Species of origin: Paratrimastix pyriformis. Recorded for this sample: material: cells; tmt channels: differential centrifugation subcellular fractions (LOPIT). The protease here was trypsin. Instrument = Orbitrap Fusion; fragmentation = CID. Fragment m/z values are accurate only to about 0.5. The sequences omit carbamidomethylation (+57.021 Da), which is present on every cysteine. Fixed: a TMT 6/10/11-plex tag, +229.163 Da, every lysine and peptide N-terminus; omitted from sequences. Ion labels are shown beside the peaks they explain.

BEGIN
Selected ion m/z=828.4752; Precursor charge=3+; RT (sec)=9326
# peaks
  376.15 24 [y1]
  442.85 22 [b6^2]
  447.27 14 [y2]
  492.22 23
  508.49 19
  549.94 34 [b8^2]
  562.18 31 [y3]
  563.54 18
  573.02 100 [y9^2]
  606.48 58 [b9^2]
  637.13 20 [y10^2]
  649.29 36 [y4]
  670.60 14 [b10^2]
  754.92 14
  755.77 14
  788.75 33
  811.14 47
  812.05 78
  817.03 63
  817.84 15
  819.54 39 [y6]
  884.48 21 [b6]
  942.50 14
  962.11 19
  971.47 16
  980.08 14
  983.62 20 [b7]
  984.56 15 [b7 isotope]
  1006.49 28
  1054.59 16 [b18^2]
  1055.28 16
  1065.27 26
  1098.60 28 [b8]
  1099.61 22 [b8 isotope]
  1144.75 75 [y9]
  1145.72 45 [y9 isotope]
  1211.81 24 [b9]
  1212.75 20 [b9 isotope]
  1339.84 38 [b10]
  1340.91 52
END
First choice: ALVELEVDIQPLDGLSDAK (confident, 99%)
PTMs: only the fixed ones | Molecular formula: C105[13C]8H189N23[15N]2O36 | Mass error: +4.1 ppm | Explained intensity: 59% | Bond coverage: 10 of 18 | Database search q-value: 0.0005 | From protein: Vacuolar protein sorting-associated protein vps13 (PAPYR_9287, A0ABQ8UCD0) | Position in protein: 713-731 | Precursor neutral mass: 2482.404 Da | Order not shown by the fragments: A1-E6, P11-D13, G14-L15